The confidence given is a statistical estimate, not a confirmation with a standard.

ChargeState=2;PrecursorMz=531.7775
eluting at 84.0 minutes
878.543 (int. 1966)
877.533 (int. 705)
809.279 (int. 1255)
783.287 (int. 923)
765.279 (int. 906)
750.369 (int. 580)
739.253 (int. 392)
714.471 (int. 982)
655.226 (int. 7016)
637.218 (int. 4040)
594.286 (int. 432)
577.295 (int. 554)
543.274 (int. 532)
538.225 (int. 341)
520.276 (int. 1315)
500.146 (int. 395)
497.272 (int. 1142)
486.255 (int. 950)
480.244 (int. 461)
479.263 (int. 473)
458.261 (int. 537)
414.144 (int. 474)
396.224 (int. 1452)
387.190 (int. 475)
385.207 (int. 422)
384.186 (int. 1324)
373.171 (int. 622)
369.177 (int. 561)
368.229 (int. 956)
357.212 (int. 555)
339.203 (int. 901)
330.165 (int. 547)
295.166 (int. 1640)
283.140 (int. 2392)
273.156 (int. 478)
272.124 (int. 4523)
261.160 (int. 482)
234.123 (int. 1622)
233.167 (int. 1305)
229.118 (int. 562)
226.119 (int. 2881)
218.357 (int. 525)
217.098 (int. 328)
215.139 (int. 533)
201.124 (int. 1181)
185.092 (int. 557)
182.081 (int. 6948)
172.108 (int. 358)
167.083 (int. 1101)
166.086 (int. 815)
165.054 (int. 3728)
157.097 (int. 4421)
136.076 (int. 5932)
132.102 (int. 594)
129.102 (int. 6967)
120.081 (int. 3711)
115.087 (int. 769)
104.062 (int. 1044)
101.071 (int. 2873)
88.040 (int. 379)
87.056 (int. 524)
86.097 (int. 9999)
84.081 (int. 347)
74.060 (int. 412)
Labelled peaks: 182.081 y(1), 295.166 y(2), 520.276 y(4), 577.295 y(5), 157.097 b(2), 272.124 b(3), 385.207 b(4), 486.255 b(5), 543.274 b(6), 129.102 a(2), 357.212 a(4), 458.261 a(5), 201.124 int. DL-CO, 215.139 int. LT, 226.119 int. PQ, 229.118 int. DL, 283.140 int. GPQ, 330.165 int. DLT, 339.203 int. PQL, 384.186 int. TGPQ, 387.190 int. DLTG, 396.224 int. GPQL, 74.060 immonium T, 86.097 immonium L/I, 88.040 immonium D, 101.071 immonium Q, 136.076 immonium Y
Suggested sequence: GVDLTGPQLY, 99%
Modifications: none | Calculated mass: 1061.5393 Da | Error: +1.1 ppm | Bonds covered: 7 of 9 | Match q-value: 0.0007 | Protein match: Proteasome subunit beta type-10 (PSMB10, P40306) | Protein positions: 141-150 | Organism: Homo sapiens | Order taken from the database: G1-V2, P7-Q8

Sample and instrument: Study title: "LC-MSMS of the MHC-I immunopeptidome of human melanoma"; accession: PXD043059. The sample was taken from Homo sapiens. Sample details: extract: MHC class I immunoprecipitated peptides. Undigested sample; no protease applied. Instrument used: orbitrap.